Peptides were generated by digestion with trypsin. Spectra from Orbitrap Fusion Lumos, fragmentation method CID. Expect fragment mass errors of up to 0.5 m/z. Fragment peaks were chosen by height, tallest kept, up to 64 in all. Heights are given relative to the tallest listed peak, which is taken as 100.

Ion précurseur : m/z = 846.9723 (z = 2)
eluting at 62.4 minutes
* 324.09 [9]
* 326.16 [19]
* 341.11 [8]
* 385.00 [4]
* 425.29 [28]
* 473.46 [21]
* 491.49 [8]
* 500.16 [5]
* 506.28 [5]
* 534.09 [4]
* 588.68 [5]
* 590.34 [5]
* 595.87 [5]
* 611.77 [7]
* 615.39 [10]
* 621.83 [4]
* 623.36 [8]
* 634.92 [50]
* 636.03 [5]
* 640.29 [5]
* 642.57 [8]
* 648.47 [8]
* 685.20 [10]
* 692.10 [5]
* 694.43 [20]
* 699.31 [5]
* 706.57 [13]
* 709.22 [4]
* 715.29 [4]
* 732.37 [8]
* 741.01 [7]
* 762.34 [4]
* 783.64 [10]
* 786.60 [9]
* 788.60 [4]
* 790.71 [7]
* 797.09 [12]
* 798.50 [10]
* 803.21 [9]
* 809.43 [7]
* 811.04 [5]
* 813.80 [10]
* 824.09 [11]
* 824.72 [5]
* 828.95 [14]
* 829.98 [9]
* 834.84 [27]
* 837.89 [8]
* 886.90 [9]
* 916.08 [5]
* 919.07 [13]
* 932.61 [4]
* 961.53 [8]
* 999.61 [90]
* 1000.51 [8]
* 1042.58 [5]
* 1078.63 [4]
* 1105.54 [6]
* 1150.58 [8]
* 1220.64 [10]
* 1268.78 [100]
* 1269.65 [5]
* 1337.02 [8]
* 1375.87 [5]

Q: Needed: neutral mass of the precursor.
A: Computed: 1691.930 Da. Method: (m/z − 1.00728) × 2.

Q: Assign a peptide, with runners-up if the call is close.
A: VPEVPTAPATDAAPK[TMT6plex] - 0.99

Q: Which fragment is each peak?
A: y2 (473.46); y4 (615.39); y8 (999.61); y11 (1268.78); y11 2+ (634.92); b3 (326.16); b4 (425.29); b6 (623.36); b7 (694.43); b11 (1078.63); b13 (1220.64); p-H2O 2+ (837.89); y8 isotope (1000.51); y11 isotope (1269.65)